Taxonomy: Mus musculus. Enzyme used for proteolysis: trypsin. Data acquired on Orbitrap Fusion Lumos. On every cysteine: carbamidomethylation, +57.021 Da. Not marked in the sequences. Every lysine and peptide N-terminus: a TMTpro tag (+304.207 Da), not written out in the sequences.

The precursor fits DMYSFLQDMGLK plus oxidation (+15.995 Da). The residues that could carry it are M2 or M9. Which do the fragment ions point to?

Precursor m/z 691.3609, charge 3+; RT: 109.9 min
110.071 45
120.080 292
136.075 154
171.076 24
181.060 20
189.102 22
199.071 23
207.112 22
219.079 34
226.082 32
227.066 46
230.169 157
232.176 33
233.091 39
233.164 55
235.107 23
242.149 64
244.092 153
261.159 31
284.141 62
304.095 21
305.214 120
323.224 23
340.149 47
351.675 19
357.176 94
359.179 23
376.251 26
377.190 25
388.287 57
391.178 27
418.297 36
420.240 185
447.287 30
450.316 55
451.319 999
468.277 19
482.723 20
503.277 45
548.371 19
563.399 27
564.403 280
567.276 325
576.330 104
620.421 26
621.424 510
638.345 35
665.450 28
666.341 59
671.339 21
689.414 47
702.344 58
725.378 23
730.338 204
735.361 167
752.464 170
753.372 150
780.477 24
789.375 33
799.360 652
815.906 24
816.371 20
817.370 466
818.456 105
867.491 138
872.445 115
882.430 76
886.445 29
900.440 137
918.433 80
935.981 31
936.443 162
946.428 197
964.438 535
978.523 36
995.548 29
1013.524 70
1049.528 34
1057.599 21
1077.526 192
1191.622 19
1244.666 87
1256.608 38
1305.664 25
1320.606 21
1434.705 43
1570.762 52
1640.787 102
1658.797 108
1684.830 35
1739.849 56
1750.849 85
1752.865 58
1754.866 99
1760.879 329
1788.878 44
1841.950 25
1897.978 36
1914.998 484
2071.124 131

Placement on M2 fits b2 at 567.276, b4 at 817.370 and b5 at 964.438; placement on M9 does not. The modified residue is M2: DM[Oxidation]YSFLQDMGLK.

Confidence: 0.99
Annotation: y1 = 451.319 | b4-H2O = 799.360 | b5 = 964.438 | y3 = 621.424 | b4 = 817.370 | b2 = 567.276 | imm. F = 120.080 | y2 = 564.403 | b3 = 730.338 | b5-H2O = 946.428 | b6 = 1077.526 | b1 = 420.240 | y4 = 752.464 | a5 = 936.443 | imm. Y = 136.075 | internal QD = 244.092 | b4-CH4SO = 753.372 | y5 = 867.491 | b5-CH4SO = 900.440 | tag ion = 305.214 | internal LQD = 357.176 | b6-CH4SO = 1013.524 | internal LQ = 242.149 | b3-CH4SO = 666.341 | a3 = 702.344 | internal FL-CO = 233.164 | b2-CH4SO = 503.277 | b8-CH4SO = 1256.608 | y6-NH3 = 978.523 | a6 = 1049.528 | a4 = 789.375 | internal FL = 261.159 | y6 = 995.548 | internal SF = 235.107 | internal SF-CO = 207.112 | b8 = 1320.606 | internal DMG = 304.095